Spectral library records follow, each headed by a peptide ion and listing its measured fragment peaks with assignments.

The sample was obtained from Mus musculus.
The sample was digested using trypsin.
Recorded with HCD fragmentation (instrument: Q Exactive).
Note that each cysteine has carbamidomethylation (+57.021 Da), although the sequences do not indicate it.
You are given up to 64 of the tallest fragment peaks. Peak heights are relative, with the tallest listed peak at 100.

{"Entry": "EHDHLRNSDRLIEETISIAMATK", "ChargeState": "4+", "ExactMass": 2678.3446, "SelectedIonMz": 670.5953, "mz": [201.124, 209.104, 240.135, 248.161, 249.100, 267.110, 319.199, 408.188, 449.742, 450.239, 462.261, 521.277, 524.248, 576.284, 603.962, 609.963, 610.842, 615.965, 624.840, 629.851, 632.023, 634.360, 638.331, 638.585, 648.332, 652.343, 661.843, 662.090, 664.685, 665.029, 666.096, 666.343, 676.669, 677.004, 681.379, 683.010, 714.903, 721.392, 743.066, 761.417, 766.747, 779.428, 799.409, 805.093, 808.409, 813.456, 814.940, 834.477, 863.921, 872.925, 892.440, 898.470, 899.487, 905.436, 914.441, 923.449, 970.983, 979.991, 983.561, 1005.498, 1014.505, 1023.506, 1111.610, 1115.565], "intensity": [11, 12, 22, 31, 16, 11, 17, 11, 23, 26, 28, 57, 26, 24, 19, 31, 12, 13, 26, 12, 38, 27, 21, 12, 68, 40, 20, 15, 23, 23, 60, 55, 20, 34, 18, 12, 40, 100, 11, 35, 22, 25, 12, 29, 12, 22, 19, 15, 27, 15, 17, 24, 13, 36, 80, 33, 14, 11, 13, 21, 30, 12, 36, 11], "ion": ["internal IS", "", "", "y2", "b2-18", "b2", "y3", "", "", "y4", "", "y5", "", "", "", "", "", "b15^3", "", "", "", "y6", "y22^4", "y22^4 isotope", "", "", "", "", "", "", "precursor-18^4", "precursor-17^4", "", "", "", "", "", "y7", "", "", "y20^3", "", "", "y21^3", "b13^2", "", "", "y8", "b14-18^2", "b14^2", "", "", "", "", "b15-18^2", "b15^2", "b16-18^2", "b16^2", "", "", "b17-18^2", "b17^2", "", "b19^2"]}
Confidence: 0.99

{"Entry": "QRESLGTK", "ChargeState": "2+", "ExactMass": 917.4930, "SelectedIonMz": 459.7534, "mz": [69.538, 69.542, 74.061, 84.045, 84.082, 86.097, 101.072, 101.108, 113.072, 129.093, 129.103, 130.087, 131.082, 147.113, 159.077, 175.119, 201.087, 212.140, 230.151, 248.161, 248.185, 251.113, 260.197, 268.141, 269.162, 285.167, 287.171, 293.671, 305.183, 355.190, 363.699, 378.193, 386.703, 411.218, 414.209, 418.266, 420.226, 428.244, 428.738, 432.739, 433.236, 433.724, 437.744, 441.744, 442.233, 450.749, 451.245, 501.245, 505.299, 586.335, 596.318, 597.300, 614.328, 634.340, 643.353, 653.333, 654.324, 671.348, 728.374, 744.406, 754.381, 772.398, 789.424, 790.409], "intensity": [10, 1, 16, 4, 39, 9, 4, 4, 2, 1, 56, 35, 3, 65, 3, 1, 1, 3, 6, 19, 1, 1, 2, 4, 2, 4, 3, 2, 17, 2, 5, 1, 5, 13, 3, 3, 1, 8, 7, 2, 5, 2, 3, 19, 20, 100, 99, 4, 4, 6, 2, 3, 12, 4, 2, 2, 3, 20, 4, 6, 5, 11, 1, 2], "ion": ["", "", "T immonium", "E-18 immonium", "K-17 immonium", "L/I immonium", "a1", "K immonium", "", "", "y1-18", "y1-17", "internal GT-28", "y1", "internal GT", "", "", "", "y2-18", "y2", "", "", "", "b2-17", "", "b2", "y3-18", "", "y3", "", "", "b7-17^2", "b7^2", "", "b3", "y4", "", "", "", "", "", "", "", "", "", "precursor-18^2", "precursor-17^2", "b4", "y5", "a5", "b5-18", "b5-17", "b5", "y6", "a6", "b6-18", "b6-17", "b6", "", "a7", "b7-18", "b7", "", ""]}
Confidence: 0.99

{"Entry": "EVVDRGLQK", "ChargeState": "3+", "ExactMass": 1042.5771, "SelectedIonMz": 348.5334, "mz": [73.085, 84.045, 84.082, 86.097, 101.072, 102.056, 110.072, 115.087, 127.087, 129.066, 129.103, 130.087, 138.092, 147.113, 155.118, 166.087, 171.150, 174.998, 183.113, 201.124, 205.098, 205.963, 211.108, 215.103, 218.150, 239.151, 240.135, 257.161, 258.145, 272.134, 272.496, 275.172, 279.672, 282.180, 292.679, 301.193, 320.172, 350.194, 358.707, 363.700, 399.236, 399.728, 408.241, 414.247, 442.242, 445.278, 455.271, 457.777, 459.268, 469.279, 513.315, 541.310, 558.337, 570.301, 571.293, 588.308, 595.298, 641.376, 642.366, 669.369, 670.363, 687.380, 699.379, 716.410], "intensity": [3, 24, 28, 9, 7, 5, 24, 2, 2, 2, 42, 19, 6, 28, 5, 2, 3, 7, 100, 15, 2, 8, 11, 2, 2, 2, 8, 10, 7, 2, 4, 3, 5, 2, 2, 21, 3, 6, 72, 2, 2, 8, 96, 3, 9, 3, 2, 4, 3, 2, 5, 10, 2, 11, 5, 2, 2, 3, 2, 14, 8, 3, 3, 3], "ion": ["", "E-18 immonium", "K-17 immonium", "L/I immonium", "Q immonium", "a1", "", "", "", "", "y1-18", "y1-17", "y2^2", "y1", "", "", "", "", "", "a2", "", "", "b2-18", "internal VD", "", "", "", "y2-18", "y2-17", "internal DR", "y7^3", "y2", "", "", "y5-17^2", "y5^2", "", "y6-17^2", "y6^2", "", "y7-18^2", "y7-17^2", "y7^2", "", "internal DRGL", "y4", "internal RGLQ", "y8^2", "", "", "", "", "", "", "", "", "", "", "", "", "", "", "y6-17", "y6"]}
Confidence: 0.99

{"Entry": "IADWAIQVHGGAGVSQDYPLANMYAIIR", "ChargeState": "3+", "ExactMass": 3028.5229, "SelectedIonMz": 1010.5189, "mz": [211.144, 274.120, 288.204, 300.157, 331.125, 373.151, 401.285, 444.189, 458.241, 472.326, 486.235, 557.274, 581.326, 635.391, 662.858, 670.355, 766.429, 809.356, 853.420, 878.411, 880.471, 890.476, 897.467, 908.430, 951.510, 987.984, 998.495, 1021.571, 1034.542, 1036.487, 1064.591, 1067.035, 1117.553, 1148.578, 1149.565, 1149.796, 1150.032, 1161.648, 1172.092, 1192.597, 1199.553, 1219.616, 1220.613, 1237.129, 1262.629, 1272.649, 1273.156, 1276.640, 1277.616, 1313.614, 1324.700, 1326.692, 1365.659, 1375.712, 1376.732, 1423.705, 1439.724, 1440.745, 1462.742, 1568.787, 1654.827, 1705.841, 1868.903, 1870.876], "intensity": [9, 2, 3, 13, 14, 6, 5, 9, 6, 6, 3, 13, 32, 8, 8, 3, 7, 3, 10, 3, 21, 3, 3, 3, 25, 3, 3, 2, 8, 7, 14, 6, 3, 3, 6, 5, 2, 100, 6, 2, 3, 6, 9, 7, 2, 3, 14, 7, 3, 3, 14, 3, 3, 13, 11, 3, 12, 3, 3, 3, 8, 10, 10, 3], "ion": ["internal PL", "", "y2", "b3", "internal SQD", "internal ADW", "y3", "internal ADWA", "a4", "y4", "b4", "b5", "y10^2", "y5", "y11^2", "b6", "y6", "", "b17^2", "", "y7", "", "b8", "", "y8", "", "y19^2", "", "b9", "", "y9", "y20^2", "", "b11", "", "", "", "y10", "y22-17^2", "", "", "b12", "b12 isotope", "y23^2", "", "y24^2", "", "b13", "", "", "y11", "", "", "b14", "", "", "y12", "", "b15", "", "y14", "b17", "b18", ""]}
Confidence: 0.99

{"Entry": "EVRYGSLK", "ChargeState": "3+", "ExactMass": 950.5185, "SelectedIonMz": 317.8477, "mz": [68.683, 68.687, 70.066, 72.082, 74.061, 84.045, 84.082, 86.097, 87.056, 96.896, 102.056, 112.088, 115.087, 119.050, 120.081, 129.103, 130.087, 136.076, 147.113, 155.118, 173.129, 173.990, 174.119, 175.119, 183.113, 184.107, 185.104, 199.181, 201.124, 204.135, 236.679, 240.155, 242.187, 246.182, 251.643, 253.167, 260.197, 286.152, 286.182, 292.178, 304.161, 305.841, 309.187, 339.214, 347.229, 353.206, 359.266, 362.212, 367.210, 371.206, 386.241, 404.252, 411.745, 419.215, 451.231, 482.272, 498.304, 500.284, 502.281, 506.298, 530.274, 549.312, 559.301, 587.296], "intensity": [18, 9, 13, 12, 8, 14, 37, 55, 3, 2, 7, 6, 5, 4, 29, 41, 26, 100, 51, 3, 8, 3, 5, 8, 27, 8, 3, 5, 4, 3, 4, 2, 3, 6, 6, 4, 13, 4, 4, 4, 10, 6, 4, 7, 13, 8, 6, 12, 74, 2, 10, 18, 3, 4, 6, 2, 3, 3, 6, 4, 9, 3, 4, 9], "ion": ["", "", "", "V immonium", "y1^2", "E-18 immonium", "K-17 immonium", "L/I immonium", "", "", "a1", "R-17 immonium", "", "", "", "y1-18", "y1-17", "Y immonium", "y1", "", "", "", "y3^2", "", "", "b3-18^2", "", "", "a2", "", "", "", "y2-18", "", "", "", "y2", "", "", "", "", "", "", "", "y3", "y6-18^2", "", "y6^2", "b3-18", "", "y4-18", "y4", "y7^2", "", "", "", "", "", "", "", "b4-18", "", "", "b5-18"]}
Confidence: 0.99